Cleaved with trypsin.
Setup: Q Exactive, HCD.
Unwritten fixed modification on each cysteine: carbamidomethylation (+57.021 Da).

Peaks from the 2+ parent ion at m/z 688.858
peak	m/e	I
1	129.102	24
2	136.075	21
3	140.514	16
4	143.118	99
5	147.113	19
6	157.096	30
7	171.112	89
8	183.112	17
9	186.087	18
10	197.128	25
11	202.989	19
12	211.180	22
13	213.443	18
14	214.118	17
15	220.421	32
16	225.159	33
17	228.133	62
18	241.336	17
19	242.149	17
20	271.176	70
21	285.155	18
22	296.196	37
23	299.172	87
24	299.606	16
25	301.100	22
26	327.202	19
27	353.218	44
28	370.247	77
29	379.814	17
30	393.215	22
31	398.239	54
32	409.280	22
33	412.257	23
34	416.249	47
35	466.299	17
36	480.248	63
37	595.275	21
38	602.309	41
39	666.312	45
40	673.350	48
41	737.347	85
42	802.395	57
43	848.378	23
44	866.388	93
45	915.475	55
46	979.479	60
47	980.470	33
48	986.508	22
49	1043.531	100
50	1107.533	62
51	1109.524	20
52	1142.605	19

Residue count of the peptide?
14 residues long.

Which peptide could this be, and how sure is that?
GLVGAIEAADSM(ox)VK
Probability: 99%

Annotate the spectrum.
y1-H2O (129.102), a2 (143.118), y1 (147.113), b2 (171.112), int. VGA (228.133), int. GAI (242.149), b4 (327.202), a5 (370.247), y3 (393.215), b5 (398.239), y4-CH4SO (416.249), y4 (480.248), y5 (595.275), y6 (666.312), y7-CH4SO (673.350), y7 (737.347), y8-CH4SO (802.395), y8-H2O (848.378), y8 (866.388), y9-CH4SO (915.475), y9 (979.479), y10-CH4SO (986.508), y11-CH4SO (1043.531), y11 (1107.533), y12-CH4SO (1142.605)

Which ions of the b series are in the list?
b2, b4 and b5.

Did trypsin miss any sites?
No.

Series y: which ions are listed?
y1, y3, y4, y5, y6, y7, y8, y9 and y11.